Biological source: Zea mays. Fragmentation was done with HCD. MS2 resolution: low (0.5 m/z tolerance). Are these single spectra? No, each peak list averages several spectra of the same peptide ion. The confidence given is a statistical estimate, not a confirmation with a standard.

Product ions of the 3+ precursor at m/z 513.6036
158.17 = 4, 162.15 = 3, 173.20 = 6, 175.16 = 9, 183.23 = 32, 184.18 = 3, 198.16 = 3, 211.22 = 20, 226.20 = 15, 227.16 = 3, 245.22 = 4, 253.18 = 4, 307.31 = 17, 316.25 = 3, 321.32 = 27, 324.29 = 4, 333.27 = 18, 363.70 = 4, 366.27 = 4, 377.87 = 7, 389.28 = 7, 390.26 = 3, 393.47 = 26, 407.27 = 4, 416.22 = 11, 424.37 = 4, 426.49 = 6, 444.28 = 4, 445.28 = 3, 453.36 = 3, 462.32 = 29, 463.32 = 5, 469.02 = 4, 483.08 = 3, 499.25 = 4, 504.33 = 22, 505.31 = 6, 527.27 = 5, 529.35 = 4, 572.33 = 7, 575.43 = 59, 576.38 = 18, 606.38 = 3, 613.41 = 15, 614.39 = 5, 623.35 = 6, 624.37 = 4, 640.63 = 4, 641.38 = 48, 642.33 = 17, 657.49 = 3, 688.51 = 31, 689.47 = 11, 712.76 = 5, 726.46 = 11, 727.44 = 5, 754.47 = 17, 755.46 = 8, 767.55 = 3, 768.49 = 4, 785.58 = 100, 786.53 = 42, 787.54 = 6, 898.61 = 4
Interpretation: PQYDHLPLIEASR (prob. 99%)
Modifications: none
Chemical formula: C69H107N19O21
Calculated monoisotopic mass: 1537.7889 Da
Matched intensity: 73%
Peak identities:
158.17 = 4 (unassigned), 162.15 = 3 (unassigned), 173.20 = 6 (unassigned), 175.16 = 9 (y1), 183.23 = 32 (unassigned), 184.18 = 3 (unassigned), 198.16 = 3 (unassigned), 211.22 = 20 (unassigned), 226.20 = 15 (b2), 227.16 = 3 (unassigned), 245.22 = 4 (y2-NH3), 253.18 = 4 (unassigned), 307.31 = 17 (unassigned), 316.25 = 3 (y3-NH3), 321.32 = 27 (b5(2+)), 324.29 = 4 (unassigned), 333.27 = 18 (y3), 363.70 = 4 (unassigned), 366.27 = 4 (unassigned), 377.87 = 7 (b6(2+)), 389.28 = 7 (b3), 390.26 = 3 (unassigned), 393.47 = 26 (y7(2+)), 407.27 = 4 (unassigned), 416.22 = 11 (unassigned), 424.37 = 4 (unassigned), 426.49 = 6 (b7(2+)), 444.28 = 4 (y4-H2O), 445.28 = 3 (unassigned), 453.36 = 3 (unassigned), 462.32 = 29 (y4), 463.32 = 5 (y4 isotope), 469.02 = 4 (unassigned), 483.08 = 3 (unassigned), 499.25 = 4 (unassigned), 504.33 = 22 (b4), 505.31 = 6 (b4 isotope), 527.27 = 5 (unassigned), 529.35 = 4 (unassigned), 572.33 = 7 (unassigned), 575.43 = 59 (y5), 576.38 = 18 (y5 isotope), 606.38 = 3 (unassigned), 613.41 = 15 (a5), 614.39 = 5 (unassigned), 623.35 = 6 (b5-H2O), 624.37 = 4 (unassigned), 640.63 = 4 (unassigned), 641.38 = 48 (b5), 642.33 = 17 (b5 isotope), 657.49 = 3 (y11(2+)), 688.51 = 31 (y6), 689.47 = 11 (y6 isotope), 712.76 = 5 (unassigned), 726.46 = 11 (unassigned), 727.44 = 5 (unassigned), 754.47 = 17 (b6), 755.46 = 8 (b6 isotope), 767.55 = 3 (y7-H2O), 768.49 = 4 (unassigned), 785.58 = 100 (y7), 786.53 = 42 (y7 isotope), 787.54 = 6 (unassigned), 898.61 = 4 (y8)